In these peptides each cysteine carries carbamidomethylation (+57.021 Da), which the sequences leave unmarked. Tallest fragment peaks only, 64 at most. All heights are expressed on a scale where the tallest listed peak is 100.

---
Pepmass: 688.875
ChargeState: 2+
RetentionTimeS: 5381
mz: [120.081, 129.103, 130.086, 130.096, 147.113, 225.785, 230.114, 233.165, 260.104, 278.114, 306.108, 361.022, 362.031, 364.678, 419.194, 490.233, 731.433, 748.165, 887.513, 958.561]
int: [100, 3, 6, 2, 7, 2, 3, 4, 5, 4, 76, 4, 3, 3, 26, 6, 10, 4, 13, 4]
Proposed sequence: (+43.01)-DFLAGVTQELIK
ID confidence: low
Other candidates: none found
Fragment annotation: immonium F (120.081) | y1-H2O (129.103) | y1-NH3 (130.086) | y1 (147.113) | int. TQ (230.114) | a2 (278.114) | b2 (306.108) | b3 (419.194) | b4 (490.233) | y6 (731.433) | y8 (887.513) | y9 (958.561)

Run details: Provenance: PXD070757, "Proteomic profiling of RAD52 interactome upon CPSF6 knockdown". Sample: Homo sapiens. The study maps proteins that co-purify with FLAG-tagged RAD52 in HEK293T cells and asks how the interactome changes when CPSF6 is depleted by shRNA. RAD52-FLAG pulldowns from CPSF6-knockdown and control-shRNA cells are compared, with an empty-vector FLAG pulldown as background control. Conditions of this sample: strain: HEK293T; material: cells; genotype: control shRNA; treatment: RAD52-FLAG bait; extract: anti-FLAG immunoprecipitation. Protease: trypsin. Spectra were recorded on Q Exactive using HCD fragmentation.